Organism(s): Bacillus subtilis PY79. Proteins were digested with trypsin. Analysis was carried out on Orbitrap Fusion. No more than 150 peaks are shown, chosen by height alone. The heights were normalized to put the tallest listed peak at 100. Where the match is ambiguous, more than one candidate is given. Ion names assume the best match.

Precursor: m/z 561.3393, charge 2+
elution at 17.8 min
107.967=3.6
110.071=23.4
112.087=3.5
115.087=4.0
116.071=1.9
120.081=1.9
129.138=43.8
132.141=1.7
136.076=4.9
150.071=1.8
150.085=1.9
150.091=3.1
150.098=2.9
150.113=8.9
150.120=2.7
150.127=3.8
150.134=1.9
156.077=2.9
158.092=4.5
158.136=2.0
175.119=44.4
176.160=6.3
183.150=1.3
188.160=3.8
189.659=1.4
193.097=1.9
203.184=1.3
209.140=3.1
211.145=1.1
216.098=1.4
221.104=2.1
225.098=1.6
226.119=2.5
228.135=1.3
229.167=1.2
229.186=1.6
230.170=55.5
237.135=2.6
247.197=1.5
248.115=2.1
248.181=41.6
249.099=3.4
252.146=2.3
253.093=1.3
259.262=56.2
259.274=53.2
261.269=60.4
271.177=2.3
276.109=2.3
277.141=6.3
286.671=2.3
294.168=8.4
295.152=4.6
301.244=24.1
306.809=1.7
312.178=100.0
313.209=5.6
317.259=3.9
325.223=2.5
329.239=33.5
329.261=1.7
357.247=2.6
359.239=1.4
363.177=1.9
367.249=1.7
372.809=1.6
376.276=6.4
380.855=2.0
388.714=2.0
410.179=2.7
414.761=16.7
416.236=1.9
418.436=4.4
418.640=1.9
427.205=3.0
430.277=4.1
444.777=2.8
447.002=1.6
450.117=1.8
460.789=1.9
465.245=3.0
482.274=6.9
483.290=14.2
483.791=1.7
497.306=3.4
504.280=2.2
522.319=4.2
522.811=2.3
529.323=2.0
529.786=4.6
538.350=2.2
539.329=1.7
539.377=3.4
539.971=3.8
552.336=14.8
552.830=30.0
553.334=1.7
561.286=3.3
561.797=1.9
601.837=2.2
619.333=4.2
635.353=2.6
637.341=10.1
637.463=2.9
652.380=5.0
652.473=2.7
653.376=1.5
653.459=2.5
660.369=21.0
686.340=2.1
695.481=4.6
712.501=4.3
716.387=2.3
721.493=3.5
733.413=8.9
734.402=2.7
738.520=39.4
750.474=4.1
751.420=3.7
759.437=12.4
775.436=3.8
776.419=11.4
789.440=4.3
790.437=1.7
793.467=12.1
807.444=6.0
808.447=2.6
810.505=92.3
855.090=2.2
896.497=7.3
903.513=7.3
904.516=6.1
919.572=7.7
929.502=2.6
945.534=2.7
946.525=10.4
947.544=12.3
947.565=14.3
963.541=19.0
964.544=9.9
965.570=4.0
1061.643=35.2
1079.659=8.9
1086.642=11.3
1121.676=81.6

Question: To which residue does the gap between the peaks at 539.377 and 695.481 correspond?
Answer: A difference of 156.104 is observed; it matches arginine (R), residue mass 156.101.

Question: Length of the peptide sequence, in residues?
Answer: It has 7 residues.

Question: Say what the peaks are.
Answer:
imm. H 110.071
imm. R-NH3 112.087
tag reporter 129.138
y1-NH3 158.092
y1 175.119
whole tag 230.170
y2-H2O 294.168
y2-NH3 295.152
a1 301.244
y2 312.178
b1 329.239
int(PLR) 367.249
y6-NH3++ 388.714
y3-NH3 410.179
y3 427.205
int(PLRD) 482.274
b3 539.377
prec-H2O++ 552.336
prec-NH3++ 552.830
prec-NH3++ isotope 553.334
int(PLRDH) 619.333
b4 695.481
y6-H2O 775.436
y6-NH3 776.419
b5 810.505
a6 919.572
b6 947.565
prec 1121.676

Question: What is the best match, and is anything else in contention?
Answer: (tmt)-VPLRDHR
Confidence: 95%

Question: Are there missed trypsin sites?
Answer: The sequence shows 1: after R4.

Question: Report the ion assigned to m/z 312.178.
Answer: m/z: 312.178 | Ion: y2 | Description: the last 2 residues (HR), charge 1+